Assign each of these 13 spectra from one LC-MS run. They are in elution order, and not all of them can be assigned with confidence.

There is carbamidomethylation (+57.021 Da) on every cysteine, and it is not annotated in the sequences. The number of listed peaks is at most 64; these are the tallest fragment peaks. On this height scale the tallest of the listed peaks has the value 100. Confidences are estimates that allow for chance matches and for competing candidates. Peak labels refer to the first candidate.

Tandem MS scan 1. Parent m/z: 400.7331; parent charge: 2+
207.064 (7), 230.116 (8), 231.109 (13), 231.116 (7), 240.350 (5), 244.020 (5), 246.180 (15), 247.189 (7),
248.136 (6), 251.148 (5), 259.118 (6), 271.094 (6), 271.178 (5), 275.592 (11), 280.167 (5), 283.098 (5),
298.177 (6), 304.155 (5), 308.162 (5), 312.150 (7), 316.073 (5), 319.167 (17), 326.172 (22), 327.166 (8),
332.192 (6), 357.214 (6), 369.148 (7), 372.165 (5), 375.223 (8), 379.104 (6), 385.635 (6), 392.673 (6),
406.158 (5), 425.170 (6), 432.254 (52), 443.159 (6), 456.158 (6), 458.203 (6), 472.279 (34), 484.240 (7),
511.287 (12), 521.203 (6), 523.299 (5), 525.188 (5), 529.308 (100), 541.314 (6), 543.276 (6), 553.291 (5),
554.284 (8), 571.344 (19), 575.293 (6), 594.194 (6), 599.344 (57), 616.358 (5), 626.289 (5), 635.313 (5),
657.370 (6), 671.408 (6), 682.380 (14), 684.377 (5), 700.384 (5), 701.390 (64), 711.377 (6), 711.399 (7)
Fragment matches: y2 +VK at 246.180; y3 +E at 375.223; y4 +P at 472.279; y5 +V at 571.344; b2 +TQ at 230.116; y3-H2O at 357.214; y6-NH3 at 682.380; b3-NH3 at 312.150
Candidate peptides:
  TQVPEVK, probability 0.60
Precursor neutral mass: 799.452 Da

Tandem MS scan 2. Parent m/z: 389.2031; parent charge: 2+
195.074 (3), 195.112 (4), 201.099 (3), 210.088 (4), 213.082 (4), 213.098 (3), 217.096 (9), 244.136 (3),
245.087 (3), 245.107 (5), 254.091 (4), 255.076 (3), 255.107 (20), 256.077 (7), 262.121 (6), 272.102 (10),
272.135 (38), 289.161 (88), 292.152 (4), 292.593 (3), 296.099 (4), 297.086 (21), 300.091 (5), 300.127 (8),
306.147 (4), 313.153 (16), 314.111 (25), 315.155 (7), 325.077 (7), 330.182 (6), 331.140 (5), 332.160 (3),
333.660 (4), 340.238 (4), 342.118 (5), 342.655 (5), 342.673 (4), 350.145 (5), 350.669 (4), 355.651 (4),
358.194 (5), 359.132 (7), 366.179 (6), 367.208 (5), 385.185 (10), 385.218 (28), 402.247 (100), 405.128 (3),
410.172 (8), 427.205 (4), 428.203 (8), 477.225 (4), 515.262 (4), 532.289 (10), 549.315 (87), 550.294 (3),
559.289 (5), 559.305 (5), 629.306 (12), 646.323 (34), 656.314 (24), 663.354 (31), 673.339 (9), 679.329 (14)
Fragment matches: none
Candidate peptides: no peptide assigned
Precursor neutral mass: 776.392 Da

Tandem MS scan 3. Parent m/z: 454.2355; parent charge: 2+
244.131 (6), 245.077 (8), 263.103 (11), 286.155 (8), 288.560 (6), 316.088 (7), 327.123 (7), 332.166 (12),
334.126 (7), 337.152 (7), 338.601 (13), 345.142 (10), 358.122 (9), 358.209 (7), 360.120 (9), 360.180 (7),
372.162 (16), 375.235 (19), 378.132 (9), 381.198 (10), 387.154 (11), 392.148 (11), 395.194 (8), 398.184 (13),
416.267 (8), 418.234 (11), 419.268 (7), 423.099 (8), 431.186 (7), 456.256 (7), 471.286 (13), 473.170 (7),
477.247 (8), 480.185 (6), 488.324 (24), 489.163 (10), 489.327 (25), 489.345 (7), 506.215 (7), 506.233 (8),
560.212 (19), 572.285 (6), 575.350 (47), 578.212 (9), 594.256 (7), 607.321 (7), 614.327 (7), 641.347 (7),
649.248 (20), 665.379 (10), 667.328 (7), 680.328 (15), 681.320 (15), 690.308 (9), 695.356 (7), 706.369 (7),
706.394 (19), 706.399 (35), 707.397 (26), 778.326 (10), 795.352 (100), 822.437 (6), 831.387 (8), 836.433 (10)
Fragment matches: y3 +ISR at 375.235; y4 +L at 488.324; y5 +S at 575.350; y6 +M at 706.394; y3-NH3 at 358.209; y4-NH3 at 471.286
Candidate peptides:
  SNMSLISR, probability 0.85
Monoisotopic mass: 906.4593 Da
Cleavages seen: 4 of 7
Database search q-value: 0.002
Source protein: Fumarylacetoacetate hydrolase family protein (xylX, A0A0H3C4T2)
Species: Caulobacter vibrioides
Precursor neutral mass: 906.456 Da

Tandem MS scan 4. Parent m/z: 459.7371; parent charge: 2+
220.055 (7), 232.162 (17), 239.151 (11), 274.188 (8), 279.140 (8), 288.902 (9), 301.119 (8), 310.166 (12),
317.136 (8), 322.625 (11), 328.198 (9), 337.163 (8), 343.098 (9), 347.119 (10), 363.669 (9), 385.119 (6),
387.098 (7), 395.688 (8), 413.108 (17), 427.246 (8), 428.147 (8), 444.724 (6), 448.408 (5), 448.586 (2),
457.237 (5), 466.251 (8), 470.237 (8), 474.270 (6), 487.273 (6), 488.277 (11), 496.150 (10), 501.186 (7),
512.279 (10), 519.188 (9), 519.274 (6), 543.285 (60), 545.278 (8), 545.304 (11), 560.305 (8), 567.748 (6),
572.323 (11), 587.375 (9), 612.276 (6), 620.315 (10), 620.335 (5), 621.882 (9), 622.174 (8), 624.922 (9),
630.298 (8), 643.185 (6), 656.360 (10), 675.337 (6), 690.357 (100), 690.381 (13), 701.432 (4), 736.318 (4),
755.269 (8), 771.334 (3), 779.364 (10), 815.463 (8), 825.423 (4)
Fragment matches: none
Candidate peptides: no peptide assigned
Precursor neutral mass: 917.460 Da

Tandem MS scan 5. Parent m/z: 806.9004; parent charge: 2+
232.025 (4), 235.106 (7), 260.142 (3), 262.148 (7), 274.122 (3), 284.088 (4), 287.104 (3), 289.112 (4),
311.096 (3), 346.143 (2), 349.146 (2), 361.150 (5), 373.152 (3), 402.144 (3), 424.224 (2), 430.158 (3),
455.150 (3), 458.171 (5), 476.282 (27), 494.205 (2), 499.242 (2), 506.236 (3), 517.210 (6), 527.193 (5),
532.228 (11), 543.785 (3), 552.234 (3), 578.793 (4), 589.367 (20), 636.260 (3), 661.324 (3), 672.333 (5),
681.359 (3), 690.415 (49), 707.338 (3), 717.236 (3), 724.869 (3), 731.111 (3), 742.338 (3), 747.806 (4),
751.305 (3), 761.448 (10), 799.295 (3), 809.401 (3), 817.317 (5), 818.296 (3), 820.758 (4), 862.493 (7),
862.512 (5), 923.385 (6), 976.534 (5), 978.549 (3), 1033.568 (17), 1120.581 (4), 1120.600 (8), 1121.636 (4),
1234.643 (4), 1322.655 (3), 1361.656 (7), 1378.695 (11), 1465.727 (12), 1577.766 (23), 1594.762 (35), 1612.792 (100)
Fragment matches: none
Candidate peptides: not identified
Precursor neutral mass: 1611.786 Da

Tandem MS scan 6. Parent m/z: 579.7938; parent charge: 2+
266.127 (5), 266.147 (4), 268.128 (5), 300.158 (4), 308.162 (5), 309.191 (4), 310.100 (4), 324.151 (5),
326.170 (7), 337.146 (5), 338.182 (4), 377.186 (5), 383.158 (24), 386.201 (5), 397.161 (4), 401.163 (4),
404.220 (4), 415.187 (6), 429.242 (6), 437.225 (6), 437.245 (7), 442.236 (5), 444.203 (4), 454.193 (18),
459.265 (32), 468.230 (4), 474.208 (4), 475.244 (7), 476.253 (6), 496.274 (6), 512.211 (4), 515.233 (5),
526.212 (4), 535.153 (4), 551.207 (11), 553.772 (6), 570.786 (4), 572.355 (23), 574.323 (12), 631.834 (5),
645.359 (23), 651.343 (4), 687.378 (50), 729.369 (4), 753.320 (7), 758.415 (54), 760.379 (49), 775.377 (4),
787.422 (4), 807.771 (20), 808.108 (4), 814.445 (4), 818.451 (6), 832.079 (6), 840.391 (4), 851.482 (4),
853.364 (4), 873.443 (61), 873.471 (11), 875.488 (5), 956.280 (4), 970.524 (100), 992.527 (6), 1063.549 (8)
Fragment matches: none
Candidate peptides: unassigned
Precursor neutral mass: 1157.573 Da

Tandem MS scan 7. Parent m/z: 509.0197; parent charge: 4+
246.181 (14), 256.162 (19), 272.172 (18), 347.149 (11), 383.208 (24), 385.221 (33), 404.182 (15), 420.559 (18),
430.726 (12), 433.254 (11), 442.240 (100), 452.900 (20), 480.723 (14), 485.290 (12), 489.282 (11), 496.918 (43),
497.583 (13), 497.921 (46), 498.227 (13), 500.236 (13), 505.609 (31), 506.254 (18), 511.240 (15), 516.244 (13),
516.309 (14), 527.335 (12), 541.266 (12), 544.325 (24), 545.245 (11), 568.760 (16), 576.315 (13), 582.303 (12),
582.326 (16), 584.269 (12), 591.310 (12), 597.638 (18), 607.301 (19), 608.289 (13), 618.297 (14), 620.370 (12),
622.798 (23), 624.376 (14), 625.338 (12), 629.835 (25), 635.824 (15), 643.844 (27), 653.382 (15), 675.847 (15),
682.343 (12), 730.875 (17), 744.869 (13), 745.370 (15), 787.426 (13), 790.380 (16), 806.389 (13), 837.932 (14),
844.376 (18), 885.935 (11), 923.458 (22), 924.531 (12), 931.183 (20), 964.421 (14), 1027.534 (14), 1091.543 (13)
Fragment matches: y2 +VK at 246.181; b3 +RID at 385.221; b4 +G at 442.240; b11²⁺ at 643.844; y11-H2O²⁺ at 682.343; b15-NH3²⁺ at 885.935
Candidate peptides:
  RIDGPLHDRPEWLSDVK, probability 0.45
Precursor neutral mass: 2032.050 Da

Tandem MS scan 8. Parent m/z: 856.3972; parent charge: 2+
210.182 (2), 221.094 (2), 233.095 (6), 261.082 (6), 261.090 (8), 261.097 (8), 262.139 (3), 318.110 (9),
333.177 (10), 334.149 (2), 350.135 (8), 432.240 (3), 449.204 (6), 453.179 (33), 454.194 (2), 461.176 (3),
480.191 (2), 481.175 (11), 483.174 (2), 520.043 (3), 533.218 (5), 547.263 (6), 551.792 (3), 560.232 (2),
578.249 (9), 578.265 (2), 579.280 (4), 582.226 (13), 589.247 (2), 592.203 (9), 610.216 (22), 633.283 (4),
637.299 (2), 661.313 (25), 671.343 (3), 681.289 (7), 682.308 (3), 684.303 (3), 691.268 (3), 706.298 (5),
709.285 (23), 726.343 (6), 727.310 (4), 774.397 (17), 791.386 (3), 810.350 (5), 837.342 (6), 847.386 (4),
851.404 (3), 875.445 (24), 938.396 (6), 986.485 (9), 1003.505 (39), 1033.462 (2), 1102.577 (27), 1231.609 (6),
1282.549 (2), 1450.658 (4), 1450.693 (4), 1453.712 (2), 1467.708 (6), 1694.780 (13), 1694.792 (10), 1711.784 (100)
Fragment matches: none
Candidate peptides: no confident match
Precursor neutral mass: 1710.780 Da

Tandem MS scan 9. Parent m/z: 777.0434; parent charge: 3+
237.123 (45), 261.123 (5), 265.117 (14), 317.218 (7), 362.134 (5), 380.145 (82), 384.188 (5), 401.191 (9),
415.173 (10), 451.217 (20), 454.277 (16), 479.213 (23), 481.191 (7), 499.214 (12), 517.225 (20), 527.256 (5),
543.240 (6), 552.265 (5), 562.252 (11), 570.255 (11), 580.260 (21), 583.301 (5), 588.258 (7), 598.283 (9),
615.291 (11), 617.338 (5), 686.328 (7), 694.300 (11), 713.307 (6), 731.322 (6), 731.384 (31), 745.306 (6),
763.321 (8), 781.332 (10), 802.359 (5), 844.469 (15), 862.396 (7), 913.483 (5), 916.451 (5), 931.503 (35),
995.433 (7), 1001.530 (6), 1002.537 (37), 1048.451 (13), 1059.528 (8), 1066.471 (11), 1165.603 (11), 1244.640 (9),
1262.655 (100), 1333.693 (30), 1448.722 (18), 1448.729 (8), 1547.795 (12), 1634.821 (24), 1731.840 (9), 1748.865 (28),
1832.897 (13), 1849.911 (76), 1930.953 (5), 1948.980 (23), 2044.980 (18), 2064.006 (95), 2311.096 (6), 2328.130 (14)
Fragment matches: none
Candidate peptides: no peptide assigned
Precursor neutral mass: 2328.108 Da
Some peaks fit a peptide that may have been co-isolated: TYDVTNSVDAPYASINYHIGK [z=3] - b2 at 265.117; y3 at 317.218; b3 at 380.145; y4 at 454.277; b4 at 479.213; b5 at 580.260; y5 at 617.338; b6 at 694.300; y6 at 731.384; b7 at 781.332; y7 at 844.469; y8 at 931.503; b9 at 995.433; y9 at 1002.537; b10 at 1066.471; y10 at 1165.603; y11 at 1262.655; y12 at 1333.693; y13 at 1448.722; y14 at 1547.795; y15 at 1634.821; y16 at 1748.865; y17 at 1849.911; y18 at 1948.980; y19 at 2064.006

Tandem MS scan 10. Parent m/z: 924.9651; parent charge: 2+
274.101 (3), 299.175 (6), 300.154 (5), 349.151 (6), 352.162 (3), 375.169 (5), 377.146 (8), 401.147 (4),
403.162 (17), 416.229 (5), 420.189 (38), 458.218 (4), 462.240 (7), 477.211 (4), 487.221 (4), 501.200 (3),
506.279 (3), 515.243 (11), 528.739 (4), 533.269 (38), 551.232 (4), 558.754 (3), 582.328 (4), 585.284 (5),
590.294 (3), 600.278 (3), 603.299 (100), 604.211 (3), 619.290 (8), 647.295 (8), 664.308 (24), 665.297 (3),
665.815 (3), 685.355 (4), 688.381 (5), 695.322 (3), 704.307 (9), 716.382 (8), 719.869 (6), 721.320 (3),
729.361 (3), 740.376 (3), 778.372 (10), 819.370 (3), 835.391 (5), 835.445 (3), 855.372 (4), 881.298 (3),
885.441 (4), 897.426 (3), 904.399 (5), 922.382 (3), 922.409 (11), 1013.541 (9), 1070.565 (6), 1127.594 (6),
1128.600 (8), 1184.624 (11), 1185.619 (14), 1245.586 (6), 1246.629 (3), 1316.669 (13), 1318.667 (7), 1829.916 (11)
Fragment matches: y5 at 603.299; y6 +L at 716.382; y9 +SPL at 1013.541; y10 +G at 1070.565; y11 +G at 1127.594; y12 +G at 1184.624; b3 +ANY at 349.151; b4 +A at 420.189; b5 +I at 533.269; b6 +M at 664.308; b7 +G at 721.320; b9 +GG at 835.391; b10 +S at 922.409; y5-H2O at 585.284; b4-NH3 at 403.162; b6-NH3 at 647.295; b7-NH3 at 704.307; b10-H2O at 904.399; y11 M+1 at 1128.600; y12 M+1 at 1185.619
Candidate peptides:
  ANYAIMGGGSPLLPETEK at M+1, probability 0.90
Monoisotopic mass: 1846.9135 Da
Cleavages seen: 10 of 17
Precursor neutral mass: 1847.916 Da (M+1 peak)

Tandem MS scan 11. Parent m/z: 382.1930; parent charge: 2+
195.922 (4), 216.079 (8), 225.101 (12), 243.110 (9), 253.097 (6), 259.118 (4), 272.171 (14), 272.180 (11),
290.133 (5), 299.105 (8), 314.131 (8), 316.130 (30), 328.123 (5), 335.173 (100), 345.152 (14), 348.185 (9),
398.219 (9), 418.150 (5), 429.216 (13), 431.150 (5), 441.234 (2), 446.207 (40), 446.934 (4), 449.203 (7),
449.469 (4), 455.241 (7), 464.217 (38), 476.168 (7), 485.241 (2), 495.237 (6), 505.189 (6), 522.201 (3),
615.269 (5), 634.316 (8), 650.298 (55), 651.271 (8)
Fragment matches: none
Candidate peptides: none found
Precursor neutral mass: 762.371 Da

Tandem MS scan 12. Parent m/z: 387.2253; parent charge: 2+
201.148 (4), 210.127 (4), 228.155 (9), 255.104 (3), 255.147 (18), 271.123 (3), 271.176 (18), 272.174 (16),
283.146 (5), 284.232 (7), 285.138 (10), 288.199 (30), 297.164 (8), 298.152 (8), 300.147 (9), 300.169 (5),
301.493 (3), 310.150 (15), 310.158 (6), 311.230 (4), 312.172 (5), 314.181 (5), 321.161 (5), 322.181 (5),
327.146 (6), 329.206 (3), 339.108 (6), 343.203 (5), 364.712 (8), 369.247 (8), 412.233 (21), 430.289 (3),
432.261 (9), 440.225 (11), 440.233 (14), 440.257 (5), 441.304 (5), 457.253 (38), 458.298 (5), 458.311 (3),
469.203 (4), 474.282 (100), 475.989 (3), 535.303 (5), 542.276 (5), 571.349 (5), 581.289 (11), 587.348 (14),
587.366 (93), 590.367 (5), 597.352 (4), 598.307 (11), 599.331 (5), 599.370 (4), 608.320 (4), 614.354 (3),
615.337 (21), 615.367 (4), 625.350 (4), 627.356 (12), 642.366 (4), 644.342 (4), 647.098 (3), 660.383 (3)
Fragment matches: none
Candidate peptides: unidentified
Precursor neutral mass: 772.436 Da

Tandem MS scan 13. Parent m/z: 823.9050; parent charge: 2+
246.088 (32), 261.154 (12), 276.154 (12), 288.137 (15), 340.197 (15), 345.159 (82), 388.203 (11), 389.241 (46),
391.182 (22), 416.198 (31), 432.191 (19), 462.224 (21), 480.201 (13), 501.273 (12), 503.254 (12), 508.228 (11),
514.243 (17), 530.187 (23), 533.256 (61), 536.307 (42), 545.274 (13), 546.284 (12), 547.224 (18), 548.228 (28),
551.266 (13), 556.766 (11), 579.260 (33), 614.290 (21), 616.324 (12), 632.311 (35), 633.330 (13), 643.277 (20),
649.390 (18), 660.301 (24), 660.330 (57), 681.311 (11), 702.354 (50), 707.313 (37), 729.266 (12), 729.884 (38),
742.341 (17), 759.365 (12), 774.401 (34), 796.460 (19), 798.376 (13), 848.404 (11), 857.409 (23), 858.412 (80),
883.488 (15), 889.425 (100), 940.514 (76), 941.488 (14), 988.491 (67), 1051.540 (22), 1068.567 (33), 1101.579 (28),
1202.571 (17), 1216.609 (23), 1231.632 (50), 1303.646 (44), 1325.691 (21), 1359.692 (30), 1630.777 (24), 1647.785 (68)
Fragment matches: none
Candidate peptides: not identified
Precursor neutral mass: 1645.795 Da
Some peaks fit a peptide that may have been co-isolated: GMVGAYQGSFIFLEK [z=2] - y2 at 276.154; b3 at 288.137; b4 at 345.159; y3 at 389.241; b5 at 416.198; y4 at 536.307; b6 at 579.260; y5 at 649.390; b7 at 707.313; y6 at 796.460; y7 at 883.488; y8 at 940.514; y9 at 1068.567; y10 at 1231.632; y12 at 1359.692

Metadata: This sample is of Caulobacter vibrioides NA1000 origin. Conditions of this sample: strain: NA1000; material: whole cells. The digestion used trypsin. Analysis was carried out on timsTOF Pro.